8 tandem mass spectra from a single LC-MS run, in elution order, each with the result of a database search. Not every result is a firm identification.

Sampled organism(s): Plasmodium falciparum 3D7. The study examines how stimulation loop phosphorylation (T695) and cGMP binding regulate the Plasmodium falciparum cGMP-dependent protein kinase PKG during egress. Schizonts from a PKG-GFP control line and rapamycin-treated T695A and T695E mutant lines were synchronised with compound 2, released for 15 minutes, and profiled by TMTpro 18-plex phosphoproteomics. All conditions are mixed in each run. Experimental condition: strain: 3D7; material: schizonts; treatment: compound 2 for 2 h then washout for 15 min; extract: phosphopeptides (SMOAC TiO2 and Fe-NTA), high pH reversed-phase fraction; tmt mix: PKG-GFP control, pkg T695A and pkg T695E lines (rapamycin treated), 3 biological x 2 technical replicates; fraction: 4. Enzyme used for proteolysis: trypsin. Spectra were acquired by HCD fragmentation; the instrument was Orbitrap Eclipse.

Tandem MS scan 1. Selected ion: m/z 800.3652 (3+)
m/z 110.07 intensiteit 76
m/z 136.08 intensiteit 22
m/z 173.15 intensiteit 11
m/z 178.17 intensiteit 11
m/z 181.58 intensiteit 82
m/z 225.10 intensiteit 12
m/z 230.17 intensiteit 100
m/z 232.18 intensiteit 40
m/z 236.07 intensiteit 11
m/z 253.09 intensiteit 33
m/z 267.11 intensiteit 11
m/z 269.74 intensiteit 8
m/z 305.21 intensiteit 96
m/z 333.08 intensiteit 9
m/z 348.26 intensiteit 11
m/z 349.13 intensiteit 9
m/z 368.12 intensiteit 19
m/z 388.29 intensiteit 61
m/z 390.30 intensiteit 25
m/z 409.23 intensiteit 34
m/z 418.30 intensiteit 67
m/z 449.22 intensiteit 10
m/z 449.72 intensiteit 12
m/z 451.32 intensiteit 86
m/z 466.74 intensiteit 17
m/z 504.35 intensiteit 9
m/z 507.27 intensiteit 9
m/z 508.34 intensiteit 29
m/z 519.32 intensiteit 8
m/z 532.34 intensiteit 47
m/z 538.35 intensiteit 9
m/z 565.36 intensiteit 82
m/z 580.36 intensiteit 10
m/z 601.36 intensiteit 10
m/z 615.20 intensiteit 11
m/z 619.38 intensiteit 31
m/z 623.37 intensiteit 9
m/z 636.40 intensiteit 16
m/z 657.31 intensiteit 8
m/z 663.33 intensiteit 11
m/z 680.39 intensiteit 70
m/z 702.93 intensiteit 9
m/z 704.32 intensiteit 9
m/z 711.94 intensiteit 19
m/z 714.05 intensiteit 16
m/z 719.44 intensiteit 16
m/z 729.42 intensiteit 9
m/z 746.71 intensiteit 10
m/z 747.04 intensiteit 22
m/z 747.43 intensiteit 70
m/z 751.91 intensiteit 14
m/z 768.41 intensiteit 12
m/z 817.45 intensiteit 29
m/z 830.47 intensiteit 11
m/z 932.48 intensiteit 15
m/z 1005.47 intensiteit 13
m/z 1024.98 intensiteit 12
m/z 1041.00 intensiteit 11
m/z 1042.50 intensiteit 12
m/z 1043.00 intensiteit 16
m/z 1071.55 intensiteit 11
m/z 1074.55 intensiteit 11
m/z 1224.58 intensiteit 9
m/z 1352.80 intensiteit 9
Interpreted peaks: [(305.21, "intact tag"), (451.32, "y1+"), (565.36, "y2+"), (110.07, "imm(H)"), (747.43, "b4+"), (680.39, "y3+"), (418.30, "b1+"), (532.34, "b2+"), (409.23, "y4++"), (253.09, "DH internal"), (619.38, "b3+"), (817.45, "y4+"), (390.30, "a1+"), (136.08, "imm(Y)"), (368.12, "DHD internal"), (466.74, "y5++"), (719.44, "a4+"), (932.48, "y5+"), (225.10, "DH-CO internal"), (830.47, "b5-CH4SO+"), (601.36, "b3-H2O+"), (729.42, "b4-H2O+"), (1224.58, "y7+"), (504.35, "a2+"), (704.32, "y9-H3PO4++")]
Rank 1: [TMTpro]-INSQM[Oxidation]S[Phospho]NYEDHDNK[TMTpro] (prob. 98%)

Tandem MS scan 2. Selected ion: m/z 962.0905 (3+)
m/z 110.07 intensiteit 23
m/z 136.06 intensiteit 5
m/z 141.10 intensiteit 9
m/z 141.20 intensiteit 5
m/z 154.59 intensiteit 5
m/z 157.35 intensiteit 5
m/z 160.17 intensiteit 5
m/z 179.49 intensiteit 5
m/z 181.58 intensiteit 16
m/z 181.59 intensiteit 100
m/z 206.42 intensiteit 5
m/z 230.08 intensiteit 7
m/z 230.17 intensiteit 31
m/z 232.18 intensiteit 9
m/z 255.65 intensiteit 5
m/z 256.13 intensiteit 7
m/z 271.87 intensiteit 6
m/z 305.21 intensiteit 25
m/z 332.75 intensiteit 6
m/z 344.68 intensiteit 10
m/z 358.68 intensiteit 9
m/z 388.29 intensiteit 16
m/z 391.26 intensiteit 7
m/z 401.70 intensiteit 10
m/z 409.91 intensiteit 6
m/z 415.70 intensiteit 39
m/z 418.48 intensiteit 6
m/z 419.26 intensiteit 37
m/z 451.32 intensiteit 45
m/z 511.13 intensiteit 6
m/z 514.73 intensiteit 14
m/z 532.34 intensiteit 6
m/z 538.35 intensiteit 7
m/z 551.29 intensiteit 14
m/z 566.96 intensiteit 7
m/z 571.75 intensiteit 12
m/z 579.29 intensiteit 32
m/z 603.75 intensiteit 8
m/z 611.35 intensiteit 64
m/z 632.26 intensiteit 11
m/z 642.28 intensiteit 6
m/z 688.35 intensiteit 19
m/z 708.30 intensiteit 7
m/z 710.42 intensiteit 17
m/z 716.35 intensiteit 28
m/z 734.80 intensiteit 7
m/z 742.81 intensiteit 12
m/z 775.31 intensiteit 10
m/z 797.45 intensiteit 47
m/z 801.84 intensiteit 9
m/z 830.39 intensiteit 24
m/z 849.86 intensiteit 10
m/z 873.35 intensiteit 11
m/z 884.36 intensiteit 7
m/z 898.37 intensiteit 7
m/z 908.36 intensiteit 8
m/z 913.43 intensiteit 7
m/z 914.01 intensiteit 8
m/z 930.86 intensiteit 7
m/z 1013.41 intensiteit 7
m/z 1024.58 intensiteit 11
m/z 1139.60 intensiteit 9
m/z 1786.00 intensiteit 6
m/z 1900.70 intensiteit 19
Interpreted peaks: [(611.35, "y2+"), (797.45, "y4+"), (451.32, "y1+"), (415.70, "b4++"), (419.26, "b1+"), (579.29, "b2+"), (716.35, "b3+"), (305.21, "intact tag"), (830.39, "b4+"), (110.07, "imm(H)"), (688.35, "a3+"), (710.42, "y3+"), (551.29, "a2+"), (632.26, "b8++"), (1024.58, "y6+"), (358.68, "b3++"), (1139.60, "y7+"), (603.75, "b7++"), (913.43, "b5-CH4SO+"), (230.08, "DN internal"), (391.26, "a1+")]
Rank 1: [TMTpro]-NC[Carbamidomethyl]HNM[Oxidation]DNGTDS[Phospho]VDNLSVC[Carbamidomethyl]K[TMTpro] (prob. 60%); or [TMTpro]-NC[Carbamidomethyl]HNM[Oxidation]DNGT[Phospho]DSVDNLSVC[Carbamidomethyl]K[TMTpro] (prob. 35%)
Too few site-determining ions to place the modification firmly.

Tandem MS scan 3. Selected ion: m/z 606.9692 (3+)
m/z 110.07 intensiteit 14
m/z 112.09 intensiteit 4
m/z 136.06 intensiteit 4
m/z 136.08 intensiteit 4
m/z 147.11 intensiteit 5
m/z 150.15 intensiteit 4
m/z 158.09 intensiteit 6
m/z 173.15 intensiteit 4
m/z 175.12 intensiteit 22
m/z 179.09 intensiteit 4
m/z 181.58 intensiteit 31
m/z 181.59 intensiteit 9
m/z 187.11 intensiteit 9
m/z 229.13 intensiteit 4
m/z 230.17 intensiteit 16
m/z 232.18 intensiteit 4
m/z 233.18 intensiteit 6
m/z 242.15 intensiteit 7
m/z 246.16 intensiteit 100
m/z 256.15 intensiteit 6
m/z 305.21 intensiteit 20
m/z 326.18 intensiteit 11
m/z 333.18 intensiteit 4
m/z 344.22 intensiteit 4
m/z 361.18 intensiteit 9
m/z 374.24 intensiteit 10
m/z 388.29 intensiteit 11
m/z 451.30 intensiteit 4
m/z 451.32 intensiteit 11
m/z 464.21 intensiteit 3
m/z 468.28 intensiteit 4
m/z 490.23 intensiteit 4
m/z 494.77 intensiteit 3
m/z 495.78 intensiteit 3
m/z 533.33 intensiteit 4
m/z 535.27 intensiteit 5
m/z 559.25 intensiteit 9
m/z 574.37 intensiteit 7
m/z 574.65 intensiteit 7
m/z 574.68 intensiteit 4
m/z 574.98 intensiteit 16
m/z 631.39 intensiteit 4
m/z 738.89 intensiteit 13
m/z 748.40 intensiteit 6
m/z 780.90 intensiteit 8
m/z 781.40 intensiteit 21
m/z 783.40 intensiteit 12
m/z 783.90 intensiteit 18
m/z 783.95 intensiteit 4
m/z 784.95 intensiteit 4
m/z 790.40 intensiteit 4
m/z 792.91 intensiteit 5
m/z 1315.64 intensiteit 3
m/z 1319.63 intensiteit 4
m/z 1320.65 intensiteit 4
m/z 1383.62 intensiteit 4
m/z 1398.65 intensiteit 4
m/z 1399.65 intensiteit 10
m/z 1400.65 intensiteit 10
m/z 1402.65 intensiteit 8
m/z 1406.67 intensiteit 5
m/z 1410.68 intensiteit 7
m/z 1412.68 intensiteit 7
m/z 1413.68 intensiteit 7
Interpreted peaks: [(246.16, "y2+"), (175.12, "y1+"), (305.21, "intact tag"), (361.18, "y3+"), (559.25, "y5-H3PO4+"), (158.09, "y1-NH3+"), (229.13, "y2-NH3+"), (136.08, "imm(Y)"), (468.28, "b1+"), (490.23, "y4+"), (112.09, "imm(R-NH3)")]
Rank 1: [TMTpro]-YK[TMTpro]FDS[Phospho]EDAR (prob. 98%)

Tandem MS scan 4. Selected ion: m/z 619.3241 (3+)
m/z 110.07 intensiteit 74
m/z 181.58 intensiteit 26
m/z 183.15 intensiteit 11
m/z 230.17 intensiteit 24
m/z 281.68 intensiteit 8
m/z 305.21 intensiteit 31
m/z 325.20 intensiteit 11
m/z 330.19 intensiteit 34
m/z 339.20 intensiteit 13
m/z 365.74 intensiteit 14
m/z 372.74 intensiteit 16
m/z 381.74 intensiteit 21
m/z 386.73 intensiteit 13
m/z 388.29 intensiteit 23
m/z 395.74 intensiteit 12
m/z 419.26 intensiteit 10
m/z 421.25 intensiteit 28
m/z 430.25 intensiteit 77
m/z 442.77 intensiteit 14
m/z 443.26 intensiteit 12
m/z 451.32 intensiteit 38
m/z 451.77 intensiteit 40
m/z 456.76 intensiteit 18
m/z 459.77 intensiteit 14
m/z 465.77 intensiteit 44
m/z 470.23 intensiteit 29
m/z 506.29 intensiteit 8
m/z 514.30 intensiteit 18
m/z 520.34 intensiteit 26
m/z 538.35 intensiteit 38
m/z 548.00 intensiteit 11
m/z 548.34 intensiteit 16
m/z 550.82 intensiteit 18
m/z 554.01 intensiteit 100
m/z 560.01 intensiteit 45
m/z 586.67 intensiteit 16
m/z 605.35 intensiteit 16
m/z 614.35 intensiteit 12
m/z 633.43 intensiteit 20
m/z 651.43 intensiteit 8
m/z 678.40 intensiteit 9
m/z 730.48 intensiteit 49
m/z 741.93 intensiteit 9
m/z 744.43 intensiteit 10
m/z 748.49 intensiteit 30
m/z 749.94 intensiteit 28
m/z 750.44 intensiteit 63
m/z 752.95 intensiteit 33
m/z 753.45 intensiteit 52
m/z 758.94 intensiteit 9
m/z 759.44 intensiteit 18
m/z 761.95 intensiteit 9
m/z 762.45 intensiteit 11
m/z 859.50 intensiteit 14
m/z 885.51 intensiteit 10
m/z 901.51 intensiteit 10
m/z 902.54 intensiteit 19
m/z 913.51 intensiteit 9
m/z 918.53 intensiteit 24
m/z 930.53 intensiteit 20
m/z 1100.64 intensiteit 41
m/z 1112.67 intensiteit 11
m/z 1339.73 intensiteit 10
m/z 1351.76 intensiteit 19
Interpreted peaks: [(430.25, "b5-H3PO4++"), (730.48, "y4-H3PO4+"), (465.77, "b6-H3PO4++"), (451.32, "y1+"), (330.19, "b3-H2O++"), (305.21, "intact tag"), (470.23, "b5-H2O++"), (520.34, "y2-H3PO4+"), (633.43, "y3-H3PO4+"), (930.53, "b6-H3PO4+"), (514.30, "b7-H3PO4++"), (586.67, "parent-H3PO4+++"), (859.50, "b5-H3PO4+"), (365.74, "y4-H3PO4++"), (386.73, "b4-H2O++"), (339.20, "b3++"), (395.74, "b4++")]
Rank 1: [TMTpro]-RESLS[Phospho]APIS[Phospho]K[TMTpro] (prob. 80%); or [TMTpro]-RES[Phospho]LSAPIS[Phospho]K[TMTpro] (prob. 20%)
Too few site-determining ions to place the modification firmly.

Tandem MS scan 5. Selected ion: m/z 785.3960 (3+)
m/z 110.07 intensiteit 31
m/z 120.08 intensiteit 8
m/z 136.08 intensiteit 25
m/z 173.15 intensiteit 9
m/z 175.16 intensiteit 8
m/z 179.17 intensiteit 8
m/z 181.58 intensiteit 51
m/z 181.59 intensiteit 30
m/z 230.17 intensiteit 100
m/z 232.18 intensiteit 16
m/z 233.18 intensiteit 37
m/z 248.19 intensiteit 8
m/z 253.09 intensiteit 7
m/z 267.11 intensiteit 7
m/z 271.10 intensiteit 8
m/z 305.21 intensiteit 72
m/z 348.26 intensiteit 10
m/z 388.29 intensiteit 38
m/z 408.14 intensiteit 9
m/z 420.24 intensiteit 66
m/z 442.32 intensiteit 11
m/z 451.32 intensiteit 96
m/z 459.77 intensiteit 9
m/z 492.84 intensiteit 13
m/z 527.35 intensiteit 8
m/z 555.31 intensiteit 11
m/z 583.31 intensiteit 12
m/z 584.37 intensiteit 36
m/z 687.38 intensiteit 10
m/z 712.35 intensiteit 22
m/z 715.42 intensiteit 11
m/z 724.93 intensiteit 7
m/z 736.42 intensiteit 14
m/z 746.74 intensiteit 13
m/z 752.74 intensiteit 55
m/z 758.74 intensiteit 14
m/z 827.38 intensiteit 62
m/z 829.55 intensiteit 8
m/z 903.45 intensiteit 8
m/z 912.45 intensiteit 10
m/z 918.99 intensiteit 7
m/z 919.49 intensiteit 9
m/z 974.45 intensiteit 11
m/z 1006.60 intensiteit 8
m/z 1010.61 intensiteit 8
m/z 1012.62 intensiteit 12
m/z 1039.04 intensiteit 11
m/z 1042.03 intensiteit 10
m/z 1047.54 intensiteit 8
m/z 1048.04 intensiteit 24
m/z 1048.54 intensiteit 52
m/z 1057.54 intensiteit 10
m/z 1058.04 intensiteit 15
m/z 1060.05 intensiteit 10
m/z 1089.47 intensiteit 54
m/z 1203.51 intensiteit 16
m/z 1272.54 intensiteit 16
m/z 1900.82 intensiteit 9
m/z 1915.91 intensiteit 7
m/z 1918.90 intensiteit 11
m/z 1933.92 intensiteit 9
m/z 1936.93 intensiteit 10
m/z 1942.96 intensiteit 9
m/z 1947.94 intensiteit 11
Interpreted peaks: [(451.32, "y1+"), (305.21, "intact tag"), (420.24, "b1+"), (827.38, "b4+"), (752.74, "parent-H3PO4+++"), (1089.47, "b6+"), (584.37, "y5-H3PO4++"), (136.08, "imm(Y)"), (712.35, "b3+"), (1203.51, "b7+"), (1272.54, "b8-H3PO4+"), (492.84, "y3++"), (583.31, "b2+"), (715.42, "y7-H3PO4++"), (974.45, "b5+"), (442.32, "y2++"), (555.31, "a2+"), (919.49, "y10-H3PO4++ iso1"), (408.14, "YED internal"), (120.08, "imm(F)"), (527.35, "y4-H3PO4++"), (903.45, "b10-H3PO4++"), (918.99, "y10-H3PO4++")]
Rank 1: [TMTpro]-DYEDFDNS[Phospho]TK[TMTpro]K[TMTpro] (prob. 98%)

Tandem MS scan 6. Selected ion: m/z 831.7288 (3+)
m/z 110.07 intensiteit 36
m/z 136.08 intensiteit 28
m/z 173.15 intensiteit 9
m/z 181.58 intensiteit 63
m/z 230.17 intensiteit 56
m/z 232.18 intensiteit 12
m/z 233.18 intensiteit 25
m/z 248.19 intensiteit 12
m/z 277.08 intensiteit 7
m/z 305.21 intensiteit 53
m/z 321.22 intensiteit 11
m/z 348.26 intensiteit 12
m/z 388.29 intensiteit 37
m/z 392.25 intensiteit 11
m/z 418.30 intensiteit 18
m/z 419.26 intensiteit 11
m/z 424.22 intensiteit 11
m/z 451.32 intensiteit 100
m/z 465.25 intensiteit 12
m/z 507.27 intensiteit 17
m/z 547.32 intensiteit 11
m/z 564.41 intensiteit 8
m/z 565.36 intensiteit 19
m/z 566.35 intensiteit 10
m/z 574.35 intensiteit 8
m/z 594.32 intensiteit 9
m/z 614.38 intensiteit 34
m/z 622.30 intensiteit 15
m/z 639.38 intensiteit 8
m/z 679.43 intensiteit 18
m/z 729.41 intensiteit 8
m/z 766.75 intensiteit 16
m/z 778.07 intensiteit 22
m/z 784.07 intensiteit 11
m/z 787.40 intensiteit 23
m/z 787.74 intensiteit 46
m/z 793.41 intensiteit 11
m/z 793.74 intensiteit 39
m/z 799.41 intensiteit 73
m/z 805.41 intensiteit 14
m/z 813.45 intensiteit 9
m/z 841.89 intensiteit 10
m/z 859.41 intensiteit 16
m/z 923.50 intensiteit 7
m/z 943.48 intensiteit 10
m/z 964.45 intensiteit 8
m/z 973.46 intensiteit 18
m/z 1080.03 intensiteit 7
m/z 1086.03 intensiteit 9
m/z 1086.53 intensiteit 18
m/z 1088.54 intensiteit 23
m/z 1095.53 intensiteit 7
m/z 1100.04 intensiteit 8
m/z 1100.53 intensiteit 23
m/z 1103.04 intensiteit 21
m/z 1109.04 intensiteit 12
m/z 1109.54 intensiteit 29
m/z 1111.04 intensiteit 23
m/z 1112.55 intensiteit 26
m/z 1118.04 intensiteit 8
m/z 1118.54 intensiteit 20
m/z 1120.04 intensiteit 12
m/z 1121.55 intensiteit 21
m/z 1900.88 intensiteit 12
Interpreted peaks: [(451.32, "y1+"), (305.21, "intact tag"), (614.38, "y2+"), (136.08, "imm(Y)"), (507.27, "b2+"), (622.30, "b3+"), (392.25, "b1+"), (424.22, "b5-H3PO4++"), (943.48, "y5-CH4SO+"), (594.32, "b8-H3PO4++"), (729.41, "y3+")]
Rank 1: [TMTpro]-SDDRS[Phospho]LINSNMM[Oxidation]DYK[TMTpro] (prob. 65%); or [TMTpro]-SDDRS[Phospho]LINSNM[Oxidation]MDYK[TMTpro] (prob. 30%)
Too few site-determining ions to place the modification firmly.

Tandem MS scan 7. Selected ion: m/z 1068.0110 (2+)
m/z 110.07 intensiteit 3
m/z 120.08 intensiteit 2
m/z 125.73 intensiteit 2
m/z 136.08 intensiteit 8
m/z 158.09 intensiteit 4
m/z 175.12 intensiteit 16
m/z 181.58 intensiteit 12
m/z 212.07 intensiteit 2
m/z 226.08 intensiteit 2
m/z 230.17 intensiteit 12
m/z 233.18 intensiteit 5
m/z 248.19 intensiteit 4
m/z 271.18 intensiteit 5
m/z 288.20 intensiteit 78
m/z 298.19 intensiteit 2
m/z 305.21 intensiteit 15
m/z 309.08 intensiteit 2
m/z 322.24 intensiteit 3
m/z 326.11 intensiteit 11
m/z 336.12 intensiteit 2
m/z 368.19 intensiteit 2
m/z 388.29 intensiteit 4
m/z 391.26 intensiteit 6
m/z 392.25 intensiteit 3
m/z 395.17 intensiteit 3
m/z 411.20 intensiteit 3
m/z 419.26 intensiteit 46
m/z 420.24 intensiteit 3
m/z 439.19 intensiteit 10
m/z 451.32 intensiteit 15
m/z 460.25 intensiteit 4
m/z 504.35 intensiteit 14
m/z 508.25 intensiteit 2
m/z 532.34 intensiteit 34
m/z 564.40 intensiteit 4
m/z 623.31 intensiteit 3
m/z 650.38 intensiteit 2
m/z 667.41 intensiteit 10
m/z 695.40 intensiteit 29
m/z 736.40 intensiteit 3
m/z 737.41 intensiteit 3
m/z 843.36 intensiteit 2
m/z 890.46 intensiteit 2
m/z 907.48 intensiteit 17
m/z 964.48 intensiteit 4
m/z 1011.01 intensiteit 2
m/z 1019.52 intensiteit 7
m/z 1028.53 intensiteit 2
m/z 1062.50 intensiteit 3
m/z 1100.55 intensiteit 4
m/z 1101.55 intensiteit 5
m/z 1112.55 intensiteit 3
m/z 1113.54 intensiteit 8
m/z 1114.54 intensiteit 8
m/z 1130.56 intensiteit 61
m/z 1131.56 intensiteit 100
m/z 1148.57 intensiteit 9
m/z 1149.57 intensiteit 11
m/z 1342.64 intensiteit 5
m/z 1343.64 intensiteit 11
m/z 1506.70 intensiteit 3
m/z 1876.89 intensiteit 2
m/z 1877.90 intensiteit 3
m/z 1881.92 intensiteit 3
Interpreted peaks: [(288.20, "y2+"), (1130.56, "y10-H3PO4+"), (419.26, "b1+"), (532.34, "b2+"), (695.40, "b3+"), (907.48, "b5+"), (175.12, "y1+"), (305.21, "intact tag"), (504.35, "a2+"), (667.41, "a3+"), (136.08, "imm(Y)"), (391.26, "a1+"), (1342.64, "y12-H3PO4+"), (271.18, "y2-NH3+"), (964.48, "y8+"), (460.25, "y4+"), (158.09, "y1-NH3+"), (623.31, "y5+"), (736.40, "y6+"), (890.46, "b5-NH3+"), (336.12, "YGD internal")]
Rank 1: [TMTpro]-NLYPDPS[Phospho]NNLYGDLR (prob. 99%)

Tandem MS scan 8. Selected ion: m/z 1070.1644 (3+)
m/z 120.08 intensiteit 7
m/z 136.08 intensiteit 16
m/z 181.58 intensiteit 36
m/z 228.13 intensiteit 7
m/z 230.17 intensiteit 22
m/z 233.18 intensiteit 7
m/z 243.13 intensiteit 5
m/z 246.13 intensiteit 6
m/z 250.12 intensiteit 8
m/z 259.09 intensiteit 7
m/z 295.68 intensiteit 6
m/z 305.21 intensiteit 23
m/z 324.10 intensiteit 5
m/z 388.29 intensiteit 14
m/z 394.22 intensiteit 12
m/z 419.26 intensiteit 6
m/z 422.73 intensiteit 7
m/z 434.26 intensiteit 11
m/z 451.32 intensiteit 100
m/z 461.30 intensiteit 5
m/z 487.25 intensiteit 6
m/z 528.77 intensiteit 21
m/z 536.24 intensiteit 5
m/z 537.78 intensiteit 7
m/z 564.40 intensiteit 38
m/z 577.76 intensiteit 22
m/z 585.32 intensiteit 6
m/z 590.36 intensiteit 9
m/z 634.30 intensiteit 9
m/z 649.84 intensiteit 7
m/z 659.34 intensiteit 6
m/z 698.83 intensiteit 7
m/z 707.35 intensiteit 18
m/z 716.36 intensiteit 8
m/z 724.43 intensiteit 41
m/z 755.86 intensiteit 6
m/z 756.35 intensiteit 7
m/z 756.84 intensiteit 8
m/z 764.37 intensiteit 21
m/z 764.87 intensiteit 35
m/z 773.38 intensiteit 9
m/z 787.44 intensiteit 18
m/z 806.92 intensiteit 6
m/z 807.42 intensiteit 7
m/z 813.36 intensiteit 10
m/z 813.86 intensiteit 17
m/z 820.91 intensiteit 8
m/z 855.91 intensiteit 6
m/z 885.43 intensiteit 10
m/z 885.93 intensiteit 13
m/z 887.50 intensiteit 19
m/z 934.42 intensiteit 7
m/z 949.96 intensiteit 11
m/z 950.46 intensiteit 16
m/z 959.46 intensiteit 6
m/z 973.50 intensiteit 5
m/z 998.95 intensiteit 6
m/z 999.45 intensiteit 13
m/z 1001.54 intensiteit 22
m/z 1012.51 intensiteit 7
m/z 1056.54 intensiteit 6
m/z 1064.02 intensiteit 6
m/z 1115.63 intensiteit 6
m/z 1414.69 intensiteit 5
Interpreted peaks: [(451.32, "y1+"), (724.43, "y3+"), (564.40, "y2+"), (305.21, "intact tag"), (577.76, "b7-H3PO4++"), (1001.54, "y5+"), (887.50, "y4+"), (787.44, "b4-H3PO4+"), (813.86, "b11-H3PO4++ iso1"), (136.08, "imm(Y)"), (999.45, "b14-H3PO4++ iso1"), (394.22, "b4-H3PO4++"), (434.26, "b1+"), (813.36, "b11-H3PO4++"), (590.36, "b2+"), (634.30, "b8-H3PO4++"), (259.09, "EE internal"), (422.73, "b5-H3PO4++"), (934.42, "b13-H3PO4++"), (228.13, "NI internal"), (698.83, "b9-H3PO4++"), (998.95, "b14-H3PO4++"), (487.25, "b6-H3PO4++"), (295.68, "b2++"), (536.24, "b6++"), (243.13, "LE internal"), (324.10, "YC[Carbamidomethyl] internal"), (973.50, "b6-H3PO4+")]
Rank 1: [TMTpro]-ERQS[Phospho]GET[Phospho]LEDNIEEINYC[Carbamidomethyl]IK[TMTpro] (prob. 99%)